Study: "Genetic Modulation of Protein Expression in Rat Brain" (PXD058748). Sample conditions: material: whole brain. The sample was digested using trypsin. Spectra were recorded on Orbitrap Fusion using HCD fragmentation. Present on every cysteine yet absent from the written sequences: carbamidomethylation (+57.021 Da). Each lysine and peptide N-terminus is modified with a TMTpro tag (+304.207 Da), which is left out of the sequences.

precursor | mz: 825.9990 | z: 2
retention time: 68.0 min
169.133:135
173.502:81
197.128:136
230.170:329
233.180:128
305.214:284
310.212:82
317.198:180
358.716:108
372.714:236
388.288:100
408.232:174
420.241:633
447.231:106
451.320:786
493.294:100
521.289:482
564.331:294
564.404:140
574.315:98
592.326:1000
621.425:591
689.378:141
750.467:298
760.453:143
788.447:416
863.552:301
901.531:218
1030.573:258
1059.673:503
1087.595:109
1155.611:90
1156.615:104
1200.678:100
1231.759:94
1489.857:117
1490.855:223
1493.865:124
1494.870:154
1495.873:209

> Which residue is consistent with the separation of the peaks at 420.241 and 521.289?
For a gap of 101.048, the match is threonine (T), with residue mass 101.048.

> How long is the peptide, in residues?
Residues: 10.

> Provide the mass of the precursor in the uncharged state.
That works out to 1649.983 Da: (m/z − 1.00728) × 2.

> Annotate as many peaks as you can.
{"y1 +K": 451.320, "y2 +L": 564.404, "y3 +G": 621.425, "y4 +E": 750.467, "y5 +L": 863.552, "y7 +PV": 1059.673, "y9 +TA": 1231.759, "b1 +D": 420.241, "b2 +T": 521.289, "b3 +A": 592.326, "b4 +P": 689.378, "b5 +V": 788.447, "b6 +L": 901.531, "b7 +E": 1030.573, "b8 +G": 1087.595, "b9 +L": 1200.678, "b3-H2O": 574.315, "a2": 493.294, "a3": 564.331, "a5": 760.453, "int. PV-CO": 169.133, "int. PV": 197.128, "int. PVL": 310.212, "intact tag": 305.214}

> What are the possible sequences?
DTAPVLEGLK - secure

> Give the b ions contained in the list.
b1, b2, b3, b4, b5, b6, b7, b8 and b9.

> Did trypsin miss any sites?
Missed cleavages: none.